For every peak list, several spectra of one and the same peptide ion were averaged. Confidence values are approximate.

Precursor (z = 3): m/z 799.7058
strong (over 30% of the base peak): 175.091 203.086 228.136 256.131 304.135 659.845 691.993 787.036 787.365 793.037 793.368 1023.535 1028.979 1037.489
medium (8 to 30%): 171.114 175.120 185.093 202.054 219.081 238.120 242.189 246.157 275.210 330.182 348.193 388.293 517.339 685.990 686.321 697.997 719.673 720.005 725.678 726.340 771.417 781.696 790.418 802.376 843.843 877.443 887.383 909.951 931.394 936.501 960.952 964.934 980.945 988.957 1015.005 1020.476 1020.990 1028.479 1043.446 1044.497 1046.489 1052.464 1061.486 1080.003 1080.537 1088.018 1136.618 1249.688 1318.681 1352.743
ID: AM(ox)TPGCTVQACGLRDNMDELKK [80%]; alternatively AMTP(ox)GCTVQACGLRDNMDELKK [10%]
Protein match: Peroxiredoxin Bcp (bcp, P0AE52)
Peak identities under the best match:
- 219.081: b2
- 256.131: b3-CH4SO
- 275.210: y2
- 388.293: y3
- 517.339: y4
- 659.845: y11++
- 802.376: y14-NH3++
- 877.443: y7
- 887.383: b9-H2O
- 1318.681: y11

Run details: Sample species: Escherichia coli. These are HCD spectra.